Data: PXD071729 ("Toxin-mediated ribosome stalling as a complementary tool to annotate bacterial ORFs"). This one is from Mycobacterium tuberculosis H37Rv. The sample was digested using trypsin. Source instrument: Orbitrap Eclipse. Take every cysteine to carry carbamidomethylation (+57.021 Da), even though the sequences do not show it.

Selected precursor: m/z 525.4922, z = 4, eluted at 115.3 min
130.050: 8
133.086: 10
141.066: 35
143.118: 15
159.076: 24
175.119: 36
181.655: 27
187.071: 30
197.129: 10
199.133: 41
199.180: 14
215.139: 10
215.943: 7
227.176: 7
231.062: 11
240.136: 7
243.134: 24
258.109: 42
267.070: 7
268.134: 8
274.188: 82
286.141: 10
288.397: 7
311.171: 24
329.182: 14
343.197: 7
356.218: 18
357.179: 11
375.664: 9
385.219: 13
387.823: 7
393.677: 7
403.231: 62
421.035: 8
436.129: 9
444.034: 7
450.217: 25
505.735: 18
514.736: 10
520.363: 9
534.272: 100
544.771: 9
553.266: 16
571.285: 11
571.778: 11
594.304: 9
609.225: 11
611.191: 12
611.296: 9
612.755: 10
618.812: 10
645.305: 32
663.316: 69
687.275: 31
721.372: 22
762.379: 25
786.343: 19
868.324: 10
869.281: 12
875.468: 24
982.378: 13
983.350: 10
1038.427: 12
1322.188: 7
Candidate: ADAVDDEELLELVEMEVR plus an aluminium ion in place of three protons (+23.958 Da), site not determined
Confidence in the match: 90%
Source protein: Elongation factor Tu (tuf, P9WNN1)
Residues: 140-157
Taxon: Mycobacterium tuberculosis
Neutral mass: 2097.940 Da
Interpreted peaks: 159.076 [a2]; 175.119 [y1]; 187.071 [b2]; 199.180 [int. LL-28]; 215.139 [int. EL-28]; 227.176 [int. LL]; 243.134 [int. EL]; 258.109 [b3]; 274.188 [y2]; 286.141 [int. DAV]; 329.182 [a4]; 356.218 [int. ELL]; 357.179 [b4]; 385.219 [y3-18]; 403.231 [y3]; 534.272 [y4]; 611.191 [b6]; 645.305 [y5-18]; 663.316 [y5]; 762.379 [y6]; 869.281 [b8]; 875.468 [y7]